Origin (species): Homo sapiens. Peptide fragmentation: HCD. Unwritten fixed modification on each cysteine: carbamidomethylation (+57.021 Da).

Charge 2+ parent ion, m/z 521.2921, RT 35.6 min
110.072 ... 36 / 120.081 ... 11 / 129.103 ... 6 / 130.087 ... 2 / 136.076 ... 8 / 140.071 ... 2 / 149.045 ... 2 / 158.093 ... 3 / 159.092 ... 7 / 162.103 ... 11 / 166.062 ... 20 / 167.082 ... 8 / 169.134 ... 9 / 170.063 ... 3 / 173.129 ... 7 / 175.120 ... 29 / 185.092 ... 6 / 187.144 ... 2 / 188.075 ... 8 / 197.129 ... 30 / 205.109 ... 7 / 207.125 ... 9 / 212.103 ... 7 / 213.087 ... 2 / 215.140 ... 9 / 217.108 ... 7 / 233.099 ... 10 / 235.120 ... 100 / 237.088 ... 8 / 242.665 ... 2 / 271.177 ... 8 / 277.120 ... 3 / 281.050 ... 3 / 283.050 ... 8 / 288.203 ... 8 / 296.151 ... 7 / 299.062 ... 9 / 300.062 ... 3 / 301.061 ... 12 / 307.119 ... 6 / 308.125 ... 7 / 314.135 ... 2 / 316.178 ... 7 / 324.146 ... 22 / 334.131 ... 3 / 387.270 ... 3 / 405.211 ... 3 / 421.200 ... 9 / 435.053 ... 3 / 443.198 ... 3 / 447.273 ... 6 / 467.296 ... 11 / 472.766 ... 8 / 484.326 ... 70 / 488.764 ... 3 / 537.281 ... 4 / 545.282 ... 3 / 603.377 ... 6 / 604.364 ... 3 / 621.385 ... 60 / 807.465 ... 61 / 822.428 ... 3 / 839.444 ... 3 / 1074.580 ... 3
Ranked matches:
#1 PHWHPVLR (0.99)
Formula: C50H72N16O9
Precursor mass error: +2.7 ppm
Bonds covered: 7 of 7
Protein's organism: Homo sapiens
Neutral mass: 1040.570 Da
Order not fixed by the main ion series: none
Peak identities: 110.072 -> immonium H | 158.093 -> y(1)-NH3 | 159.092 -> immonium W | 169.134 -> internal PV-CO | 175.120 -> y(1) | 197.129 -> internal PV | 207.125 -> a(2) | 217.108 -> b(2)-H2O | 235.120 -> b(2) | 242.665 -> y(4)^2 | 271.177 -> y(2)-NH3 | 288.203 -> y(2) | 296.151 -> internal HW-CO | 324.146 -> internal HW | 387.270 -> y(3) | 421.200 -> b(3) | 447.273 -> internal HPVL | 467.296 -> y(4)-NH3 | 472.766 -> y(7)^2 | 484.326 -> y(4) | 604.364 -> y(5)-NH3 | 621.385 -> y(5) | 807.465 -> y(6)